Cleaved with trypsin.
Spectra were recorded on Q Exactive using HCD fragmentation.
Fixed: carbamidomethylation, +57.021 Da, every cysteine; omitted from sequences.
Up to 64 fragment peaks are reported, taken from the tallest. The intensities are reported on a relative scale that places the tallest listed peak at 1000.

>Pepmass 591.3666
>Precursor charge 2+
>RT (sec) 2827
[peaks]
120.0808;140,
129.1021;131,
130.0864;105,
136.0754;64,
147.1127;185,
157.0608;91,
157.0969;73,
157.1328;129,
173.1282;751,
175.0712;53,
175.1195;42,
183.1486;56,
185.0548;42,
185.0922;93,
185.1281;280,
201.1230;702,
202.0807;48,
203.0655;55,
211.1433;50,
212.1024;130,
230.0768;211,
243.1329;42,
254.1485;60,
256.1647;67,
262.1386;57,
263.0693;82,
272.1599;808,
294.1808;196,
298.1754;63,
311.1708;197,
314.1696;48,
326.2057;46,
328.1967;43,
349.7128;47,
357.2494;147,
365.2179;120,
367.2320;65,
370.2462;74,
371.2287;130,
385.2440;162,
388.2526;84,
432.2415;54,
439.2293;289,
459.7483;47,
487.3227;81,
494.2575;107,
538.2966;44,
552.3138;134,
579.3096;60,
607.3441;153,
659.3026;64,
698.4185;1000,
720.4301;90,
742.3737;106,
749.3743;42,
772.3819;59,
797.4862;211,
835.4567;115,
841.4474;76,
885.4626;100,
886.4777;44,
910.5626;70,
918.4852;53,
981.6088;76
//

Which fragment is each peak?
147.1127: y1, 388.2526: y3, 487.3227: y4, 698.4185: y6, 349.7128: y6^2, 797.4862: y7, 910.5626: y8, 981.6088: y9, 201.1230: b2, 272.1599: b3, 385.2440: b4, 129.1021: y1-H2O, 130.0864: y1-NH3, 370.2462: y3-H2O, 371.2287: y3-NH3, 254.1485: b3-H2O, 367.2320: b4-H2O, 173.1282: a2, 357.2494: a4, 157.1328: internal LA-CO, 185.1281: internal LA, 212.1024: internal PN, 311.1708: internal VPN, 439.2293: internal PNVQ, 552.3138: internal PNVQI

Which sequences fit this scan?
* SLALVPNVQIK (99%)

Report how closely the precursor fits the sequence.
m/z calculated: 591.3663. Resulting error: +0.6 ppm.

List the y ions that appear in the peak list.
y1, y3, y4, y6, y7, y8 and y9.